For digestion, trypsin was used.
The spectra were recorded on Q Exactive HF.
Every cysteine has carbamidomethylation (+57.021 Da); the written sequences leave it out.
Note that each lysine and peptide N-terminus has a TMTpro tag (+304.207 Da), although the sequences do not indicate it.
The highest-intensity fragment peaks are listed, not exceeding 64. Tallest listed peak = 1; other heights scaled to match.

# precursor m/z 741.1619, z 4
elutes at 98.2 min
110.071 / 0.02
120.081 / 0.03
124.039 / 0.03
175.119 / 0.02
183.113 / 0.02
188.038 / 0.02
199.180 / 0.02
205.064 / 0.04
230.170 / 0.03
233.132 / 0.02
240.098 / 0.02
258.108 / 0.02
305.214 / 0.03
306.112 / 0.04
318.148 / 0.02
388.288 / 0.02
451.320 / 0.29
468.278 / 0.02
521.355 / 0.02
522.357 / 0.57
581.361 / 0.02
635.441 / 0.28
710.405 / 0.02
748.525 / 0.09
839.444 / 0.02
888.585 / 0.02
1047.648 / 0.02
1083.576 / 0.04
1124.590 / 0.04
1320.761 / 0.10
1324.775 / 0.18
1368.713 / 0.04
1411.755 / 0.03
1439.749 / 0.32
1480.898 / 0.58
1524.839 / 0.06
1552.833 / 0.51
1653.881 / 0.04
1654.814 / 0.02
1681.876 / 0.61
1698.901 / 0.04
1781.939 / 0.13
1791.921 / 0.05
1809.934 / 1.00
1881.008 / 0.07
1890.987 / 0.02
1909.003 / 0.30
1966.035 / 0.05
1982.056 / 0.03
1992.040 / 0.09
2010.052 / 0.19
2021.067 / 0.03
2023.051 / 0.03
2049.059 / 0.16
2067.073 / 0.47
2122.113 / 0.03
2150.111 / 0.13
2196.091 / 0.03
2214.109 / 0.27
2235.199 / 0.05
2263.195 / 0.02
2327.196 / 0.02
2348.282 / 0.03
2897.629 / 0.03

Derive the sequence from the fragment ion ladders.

The precursor's neutral mass is 2960.618 Da, given m/z 741.1619 and charge 4+.

y-ion ladder, read starting at the C-terminus, from H2O plus a proton (19.018):
y1 451.320: +432.302 = K(+304.21)
y2 522.357: +71.037 = A
y3 635.441: +113.084 = L/I
y4 748.525: +113.084 = L/I
Final y -> MH+: 2213.10 = an unassigned stretch

b ladder as read from the N-terminus, with a proton (1.007) as the base:
b1 468.278: +467.271 = Y with the terminal +304.21
b2 581.361: +113.083 = L/I
b3 710.405: +129.044 = E
b4 839.444: +129.039 = E
b6 1124.590: +285.146 = a gap, perhaps E + R, or V + W
b8 1368.713: +244.123 = a gap, perhaps F + P, or L/I + M
b9 1439.749: +71.036 = A
b10 1552.833: +113.084 = L/I
b11 1681.876: +129.043 = E
b12 1809.934: +128.058 = Q
b13 1909.003: +99.069 = V
b14 2010.052: +101.049 = T
b15 2067.073: +57.021 = G
b16 2214.109: +147.036 = M(+15.99)
b17 2327.196: +113.087 = L/I
From the end of the b ladder to the whole peptide (MH+, less water): 616.42 = an unassigned stretch

Partial sequence: YLEE[285.146 Da][244.123 Da]ALEQVTGM[+15.9949]LLAK. Any L could be I.

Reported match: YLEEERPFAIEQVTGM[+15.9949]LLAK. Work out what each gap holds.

285.146 Da is ER, whose residues add up to 285.144.
244.123 Da is PF, whose residues add up to 244.121.
Total: 2960.618 Da calculated, 2960.618 Da from the precursor.

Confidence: 0.99
Annotation:
mz,ion
1809.934,b12
1681.876,b11
522.357,y2
1552.833,b10
2067.073,b15
1439.749,b9
1909.003,b13
451.320,y1
635.441,y3
2214.109,b16
2010.052,b14
2049.059,b15-H2O
2150.111,b16-CH4SO
1781.939,a12
1992.040,b14-H2O
748.525,y4
1881.008,a13
1524.839,a10
2235.199,y17-NH3
1791.921,b12-H2O
1653.881,a11
1368.713,b8
1124.590,b6
306.112,internal-TGM[+15.9949]
205.064,internal-GM[+15.9949]
305.214,intact tag
2196.091,b16-H2O
1982.056,a14
120.081,F immonium
1411.755,a9
468.278,b1
1890.987,b13-H2O
240.098,internal-EQ-H2O
2327.196,b17
2263.195,b17-CH4SO
839.444,b4
581.361,b2
258.108,internal-EQ
710.405,b3
888.585,y6-CH4SO
318.148,internal-GM[+15.9949]L